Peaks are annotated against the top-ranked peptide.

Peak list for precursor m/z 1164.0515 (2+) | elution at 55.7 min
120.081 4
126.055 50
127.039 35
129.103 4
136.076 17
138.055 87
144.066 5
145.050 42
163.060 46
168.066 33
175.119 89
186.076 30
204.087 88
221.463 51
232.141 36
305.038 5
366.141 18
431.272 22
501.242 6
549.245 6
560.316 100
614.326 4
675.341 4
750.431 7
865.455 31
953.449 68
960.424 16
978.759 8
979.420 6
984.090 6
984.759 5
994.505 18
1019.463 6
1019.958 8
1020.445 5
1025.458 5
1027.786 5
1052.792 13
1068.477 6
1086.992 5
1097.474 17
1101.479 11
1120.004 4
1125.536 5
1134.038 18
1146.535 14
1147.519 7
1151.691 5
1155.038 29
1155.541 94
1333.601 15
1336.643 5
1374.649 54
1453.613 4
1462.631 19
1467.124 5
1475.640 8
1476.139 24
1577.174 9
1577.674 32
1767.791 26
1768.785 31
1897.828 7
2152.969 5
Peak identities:
175.119  y1
560.316  y4
675.341  y5
953.449  y7
1068.477  y8
1333.601  y10
1462.631  y11
1577.674  y12
431.272  b4
750.431  b6
865.455  b7
994.505  b8
1374.649  b11
1767.791  b14
2152.969  b17
1025.458  y16-17^2
1155.038  precursor-18^2
1155.541  precursor-17^2
120.081  Imm-F
136.076  Imm-Y
1768.785  b14 isotope
Best candidate: FLGLYRDEHQDFMDEQKR, 99%
Calculated monoisotopic mass: 2326.0801 Da
Mass error: +3.6 ppm
Matched intensity: 47%
Protein match: Small ribosomal subunit protein mS33 (MRPS33, Q9Y291)
Residues: 67-84
Taxon: Homo sapiens
Order taken from the database: F1-L4, Y5-R6, H9-Q10, F12-M13, E15-K17

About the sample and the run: Biological source: Homo sapiens. Conditions of this sample: material: kidney tissue; method: LC-MS/MS, Q Exactive HF. Peptides were generated by digestion with trypsin. The spectra were recorded with HCD fragmentation.